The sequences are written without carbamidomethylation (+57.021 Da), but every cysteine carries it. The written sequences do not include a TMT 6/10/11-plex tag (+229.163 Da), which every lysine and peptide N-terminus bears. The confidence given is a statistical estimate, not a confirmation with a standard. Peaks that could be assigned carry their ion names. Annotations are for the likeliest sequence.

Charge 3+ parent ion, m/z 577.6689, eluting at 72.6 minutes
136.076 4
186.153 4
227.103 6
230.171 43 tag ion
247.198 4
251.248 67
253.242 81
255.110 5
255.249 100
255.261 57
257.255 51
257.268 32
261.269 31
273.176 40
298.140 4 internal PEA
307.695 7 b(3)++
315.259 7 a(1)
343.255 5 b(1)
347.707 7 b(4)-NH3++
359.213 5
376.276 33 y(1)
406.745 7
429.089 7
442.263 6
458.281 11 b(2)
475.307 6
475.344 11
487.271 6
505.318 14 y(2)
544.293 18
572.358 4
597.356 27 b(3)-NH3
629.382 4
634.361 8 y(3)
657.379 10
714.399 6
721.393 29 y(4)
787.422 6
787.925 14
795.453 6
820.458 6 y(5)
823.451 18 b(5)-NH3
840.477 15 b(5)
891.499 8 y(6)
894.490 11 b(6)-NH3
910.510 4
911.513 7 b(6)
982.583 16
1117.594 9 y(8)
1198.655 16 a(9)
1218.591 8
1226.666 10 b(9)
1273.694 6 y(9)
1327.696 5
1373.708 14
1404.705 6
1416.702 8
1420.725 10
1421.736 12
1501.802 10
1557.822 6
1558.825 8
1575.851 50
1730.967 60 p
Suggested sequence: IDRPEAVSEEK
Confidence: probable, 90%
Could also be: none in contention
Modified residues: only the fixed ones
Error: +13.4 ppm
Explained intensity: 32%
Protein match: small monomeric GTPase (A0A3Q2EJB3)
Organism: Cyprinodon variegatus
Measured neutral mass: 1729.985 Da
Order not fixed by the main ion series: P4-E5

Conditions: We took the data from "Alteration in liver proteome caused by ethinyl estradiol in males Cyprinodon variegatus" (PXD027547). Derived from Cyprinodon variegatus. Recorded for this sample: run type: fraction series; material: liver; sex: male; TMT mix: 5 ethinyl estradiol 100 ng/L pools and 5 solvent control (DMSO) pools; time: 7 days exposure. The proteins had been digested by trypsin. For these measurements the instrument was LTQ Orbitrap Elite.